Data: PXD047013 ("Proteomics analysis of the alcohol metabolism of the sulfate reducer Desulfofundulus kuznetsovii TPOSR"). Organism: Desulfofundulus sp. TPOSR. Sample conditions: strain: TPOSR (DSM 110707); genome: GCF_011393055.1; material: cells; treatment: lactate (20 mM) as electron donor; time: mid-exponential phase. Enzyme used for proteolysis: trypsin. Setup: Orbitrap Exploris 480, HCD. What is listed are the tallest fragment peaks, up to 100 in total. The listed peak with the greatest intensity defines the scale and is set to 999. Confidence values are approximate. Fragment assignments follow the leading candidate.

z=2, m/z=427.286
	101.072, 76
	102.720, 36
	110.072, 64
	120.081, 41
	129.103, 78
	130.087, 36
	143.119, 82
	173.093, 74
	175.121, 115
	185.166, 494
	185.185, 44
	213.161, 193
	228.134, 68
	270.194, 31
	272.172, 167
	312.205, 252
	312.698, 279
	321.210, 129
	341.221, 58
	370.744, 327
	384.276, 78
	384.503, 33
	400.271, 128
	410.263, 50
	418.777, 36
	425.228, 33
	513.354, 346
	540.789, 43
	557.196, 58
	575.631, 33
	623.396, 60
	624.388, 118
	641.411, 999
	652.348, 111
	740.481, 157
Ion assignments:
- Q immonium, 101.07
- y1, 175.12
- a2, 185.17
- b2, 213.16
- y2, 272.17
- y5-NH3++, 312.70
- y5++, 321.21
- b3, 341.22
- y3, 400.27
- precursor-NH3++, 418.78
- y4, 513.35
- y5-NH3, 624.39
- y5, 641.41
Top hit: VIQLKPR, probable, 90%; else IVQLKPR, outside chance, 10%
The order of two neighbouring residues is in doubt.
Mods: none; Chemical formula: C39H72N12O9; Cleavages seen: 5 of 6; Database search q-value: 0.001; Protein: Uncharacterized protein (GFC01_04980, A0A6N7IPV0); Observed mass: 852.557 Da; Stretches of unproven order: V1-I2